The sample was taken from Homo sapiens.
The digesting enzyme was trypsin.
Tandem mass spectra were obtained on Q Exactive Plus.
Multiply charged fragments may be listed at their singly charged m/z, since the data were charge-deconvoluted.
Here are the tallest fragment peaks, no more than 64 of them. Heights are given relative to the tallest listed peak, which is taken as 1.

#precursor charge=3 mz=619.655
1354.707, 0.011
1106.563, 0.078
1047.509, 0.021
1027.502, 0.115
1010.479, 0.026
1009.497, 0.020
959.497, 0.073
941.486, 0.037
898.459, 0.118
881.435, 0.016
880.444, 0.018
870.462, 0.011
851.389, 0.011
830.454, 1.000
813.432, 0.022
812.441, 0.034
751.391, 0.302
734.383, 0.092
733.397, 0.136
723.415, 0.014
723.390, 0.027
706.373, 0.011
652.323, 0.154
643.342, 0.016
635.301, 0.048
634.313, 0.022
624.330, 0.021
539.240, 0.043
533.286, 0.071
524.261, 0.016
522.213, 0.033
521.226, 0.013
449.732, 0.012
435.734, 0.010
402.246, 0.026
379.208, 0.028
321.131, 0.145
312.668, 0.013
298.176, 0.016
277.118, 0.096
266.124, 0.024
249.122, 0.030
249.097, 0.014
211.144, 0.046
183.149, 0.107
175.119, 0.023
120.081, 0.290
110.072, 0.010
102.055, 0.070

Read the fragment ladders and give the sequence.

Precursor m/z 619.655, charge 3+, neutral mass 1855.943 Da.

y ions: C-terminus first, starting mass water plus a proton (19.018):
y1 175.119: +156.101 = R
y3 402.246: +227.127 = tentatively A + R, or L/I + N, or Q + V, order unknown
y4 533.286: +131.040 = M
y6 733.397: +200.111 = tentatively L/I + S, or T + V, order unknown
y7 830.454: +97.057 = P
y8 959.497: +129.043 = E
y9 1106.563: +147.066 = F
What is left from the last y ion to MH+: 750.39 = residues not identified by this step

In the b series, reading runs from the N-terminus and begins at a proton (1.007):
b2 266.124: +265.117 = tentatively H + Q, order unknown
b3 379.208: +113.084 = L/I
b4 539.240: +160.032 = C(+57.02)
b5 652.323: +113.083 = L/I
b6 751.391: +99.068 = V
b7 898.459: +147.068 = F
b8 1027.502: +129.043 = E

Together the steps give [gap 265.117]LC[+57.0215]LVFEP[gap 200.111]M[gap 227.127]R, with each open stretch written as its mass. L is written for L/I.

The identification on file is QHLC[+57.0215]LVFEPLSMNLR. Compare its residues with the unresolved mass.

Gap 265.117 -> QH (265.117)
Gap 200.111 -> LS (200.116)
Gap 227.127 -> NL (227.127)
The peptide's calculated mass is 1855.944 Da.

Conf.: 0.99
Matched peaks: Imm-E (102.055) | Imm-H (110.072) | Imm-F (120.081) | y1 (175.119) | int PL-28 (183.149) | int PL (211.144) | b2-17 (249.097) | int FE-28 (249.122) | b2 (266.124) | int FE (277.118) | int PLS (298.176) | b3 (379.208) | y3 (402.246) | b7^2 (449.732) | b4-18 (521.226) | b4-17 (522.213) | int HLC[+57.0215]L (524.261) | y4 (533.286) | b4 (539.240) | a5 (624.330) | b5-18 (634.313) | b5-17 (635.301) | b5 (652.323) | y6 (733.397) | b6 (751.391) | y7-18 (812.441) | y7-17 (813.432) | y7 (830.454) | a7 (870.462) | b7-18 (880.444) | b7-17 (881.435) | b7 (898.459) | y8-18 (941.486) | y8 (959.497) | b8-18 (1009.497) | b8-17 (1010.479) | b8 (1027.502) | y9 (1106.563)